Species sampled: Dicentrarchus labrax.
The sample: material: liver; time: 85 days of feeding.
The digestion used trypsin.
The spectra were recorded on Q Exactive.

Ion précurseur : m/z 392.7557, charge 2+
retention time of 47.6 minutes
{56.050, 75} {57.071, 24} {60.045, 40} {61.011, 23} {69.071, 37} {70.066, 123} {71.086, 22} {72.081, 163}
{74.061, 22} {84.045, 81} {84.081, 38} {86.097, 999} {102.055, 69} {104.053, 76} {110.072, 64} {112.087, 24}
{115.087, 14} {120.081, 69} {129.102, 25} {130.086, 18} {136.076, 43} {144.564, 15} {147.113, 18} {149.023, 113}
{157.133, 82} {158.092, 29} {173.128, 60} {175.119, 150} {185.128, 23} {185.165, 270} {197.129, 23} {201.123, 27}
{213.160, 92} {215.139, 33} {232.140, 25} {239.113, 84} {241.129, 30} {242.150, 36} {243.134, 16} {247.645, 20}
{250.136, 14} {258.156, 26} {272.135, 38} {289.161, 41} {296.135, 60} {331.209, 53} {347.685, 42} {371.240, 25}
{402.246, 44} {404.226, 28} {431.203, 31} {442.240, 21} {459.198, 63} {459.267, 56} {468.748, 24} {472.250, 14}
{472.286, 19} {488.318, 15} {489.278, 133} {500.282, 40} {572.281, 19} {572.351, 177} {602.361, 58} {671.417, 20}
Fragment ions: y1 at 175.12; y2 at 232.14; y3 at 331.21; y4 at 459.27; y5 at 572.35; y6 at 671.42; b2 at 213.16; y1-NH3 at 158.09; y4-NH3 at 442.24; a2 at 185.17; internal LQ at 242.15; imm(V) at 72.08; imm(Q-NH3) at 84.05; imm(L/I) at 86.10; imm(R-NH3) at 112.09
Assignment: LVLQVGR - 50%; LVIQVGR - 50%
Leucine and isoleucine cannot be told apart here.
Observed mass: 783.497 Da
Likely also present: THGYILSLNR [z=3] - b2 at 239.11; y2 at 289.16; b3 at 296.14; y3 at 402.25; b4 at 459.20; y4 at 489.28; b5 at 572.28; y5 at 602.36